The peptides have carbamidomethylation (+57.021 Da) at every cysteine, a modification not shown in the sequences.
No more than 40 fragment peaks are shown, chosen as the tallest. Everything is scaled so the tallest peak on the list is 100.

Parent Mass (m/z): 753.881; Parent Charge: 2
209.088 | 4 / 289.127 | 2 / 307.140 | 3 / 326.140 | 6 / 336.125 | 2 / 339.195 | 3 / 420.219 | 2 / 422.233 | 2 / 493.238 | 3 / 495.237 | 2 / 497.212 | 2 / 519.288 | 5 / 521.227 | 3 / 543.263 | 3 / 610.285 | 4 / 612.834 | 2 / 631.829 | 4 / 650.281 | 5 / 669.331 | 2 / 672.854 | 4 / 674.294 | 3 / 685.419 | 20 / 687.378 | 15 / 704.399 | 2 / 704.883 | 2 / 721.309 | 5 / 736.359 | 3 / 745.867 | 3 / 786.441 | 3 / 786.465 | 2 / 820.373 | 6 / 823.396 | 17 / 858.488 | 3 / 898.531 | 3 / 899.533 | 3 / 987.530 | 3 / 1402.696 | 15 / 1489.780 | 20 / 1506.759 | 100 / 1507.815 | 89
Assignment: NKDYEAVPAVLCK
Posterior probability: 0.90
Chemical formula: C66H107N17O21S | Calculated mass: 1505.7548 Da | Backbone bonds with an ion: 7 of 12
Peak identities: y6 = 687.378 | b7 = 820.373 | b6 = 721.309 | y4 = 519.288 | b5 = 650.281 | b4 = 521.227 | a4 = 493.238 | y2 = 307.140 | y7 = 786.465 | y3 = 420.219

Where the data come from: The proteins had been digested by trypsin.